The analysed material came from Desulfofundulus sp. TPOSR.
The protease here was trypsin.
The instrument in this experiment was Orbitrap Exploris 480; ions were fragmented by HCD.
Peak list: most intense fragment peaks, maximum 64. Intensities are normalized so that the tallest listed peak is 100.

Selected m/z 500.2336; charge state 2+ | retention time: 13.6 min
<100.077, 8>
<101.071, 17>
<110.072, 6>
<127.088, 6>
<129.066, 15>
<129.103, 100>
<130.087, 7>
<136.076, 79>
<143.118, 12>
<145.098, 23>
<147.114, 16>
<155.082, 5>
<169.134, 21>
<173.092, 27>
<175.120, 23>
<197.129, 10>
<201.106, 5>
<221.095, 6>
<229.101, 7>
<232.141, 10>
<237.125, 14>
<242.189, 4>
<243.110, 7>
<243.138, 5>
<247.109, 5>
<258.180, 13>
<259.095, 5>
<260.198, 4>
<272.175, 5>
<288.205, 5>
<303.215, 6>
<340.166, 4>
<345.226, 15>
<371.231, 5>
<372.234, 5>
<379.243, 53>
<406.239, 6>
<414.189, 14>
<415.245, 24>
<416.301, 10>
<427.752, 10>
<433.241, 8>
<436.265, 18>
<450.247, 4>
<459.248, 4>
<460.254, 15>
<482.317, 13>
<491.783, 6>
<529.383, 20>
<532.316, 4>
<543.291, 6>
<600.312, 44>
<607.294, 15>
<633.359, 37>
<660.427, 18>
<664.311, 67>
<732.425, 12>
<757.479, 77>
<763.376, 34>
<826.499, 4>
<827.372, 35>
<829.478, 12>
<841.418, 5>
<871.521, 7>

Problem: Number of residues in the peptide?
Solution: Peptide length = 9 residues.

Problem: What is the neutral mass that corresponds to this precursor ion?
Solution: 998.453 Da [(m/z − 1.00728) × 2].

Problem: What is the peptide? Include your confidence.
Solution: ATYGM(+15.99)DIGR
Est. probability: 99%
Other candidates: none close

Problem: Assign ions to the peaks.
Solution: 136.08 [Imm-Y], 145.10 [a2], 155.08 [b2-H2O], 173.09 [b2], 175.12 [y1], 232.14 [y2], 345.23 [y3], 414.19 [y7²⁺], 460.25 [y4], 543.29 [y5-CH4SO], 600.31 [y6-CH4SO], 607.29 [y5], 664.31 [y6], 763.38 [y7-CH4SO], 827.37 [y7]

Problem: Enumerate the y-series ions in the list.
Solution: y1, y2, y3, y4, y5, y6 and y7.

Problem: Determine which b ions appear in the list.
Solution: b2.